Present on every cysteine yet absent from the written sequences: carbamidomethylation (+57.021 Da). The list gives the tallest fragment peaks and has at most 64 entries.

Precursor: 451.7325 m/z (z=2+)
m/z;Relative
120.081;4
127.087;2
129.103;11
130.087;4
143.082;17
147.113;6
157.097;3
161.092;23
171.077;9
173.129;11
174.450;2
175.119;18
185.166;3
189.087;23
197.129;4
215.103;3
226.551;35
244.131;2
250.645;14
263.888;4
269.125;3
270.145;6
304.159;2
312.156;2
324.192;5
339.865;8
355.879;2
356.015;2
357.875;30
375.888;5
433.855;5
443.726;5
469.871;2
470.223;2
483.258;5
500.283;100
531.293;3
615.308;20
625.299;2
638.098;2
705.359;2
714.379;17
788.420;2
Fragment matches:
- 175.119: y1
- 304.159: y2
- 500.283: y4
- 250.645: y4^2+
- 615.308: y5
- 714.379: y6
- 189.087: b2
- 483.258: y4-NH3
- 171.077: b2-H2O
- 270.145: b3-H2O
- 161.092: a2
- 197.129: int PV
- 215.103: int VD
- 312.156: int VDP
Candidates:
1. STVDPVER (prob. 99%)
Modifications: none | Explained intensity: 58% | Protein: non-chaperonin molecular chaperone ATPase (FOMPIDRAFT_1021055, S8ENZ4) | Protein positions: 316-323 | Measured neutral mass: 901.450 Da | Order not shown by the fragments: S1-T2, P5-V6

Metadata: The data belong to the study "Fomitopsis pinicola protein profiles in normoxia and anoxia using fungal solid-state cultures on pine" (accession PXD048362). Derived from Fomitopsis pinicola. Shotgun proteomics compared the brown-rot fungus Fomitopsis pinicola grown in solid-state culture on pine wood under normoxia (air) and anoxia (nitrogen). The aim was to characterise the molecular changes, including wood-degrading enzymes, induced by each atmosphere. The peptides result from digestion with trypsin. Source instrument: Orbitrap Exploris 480.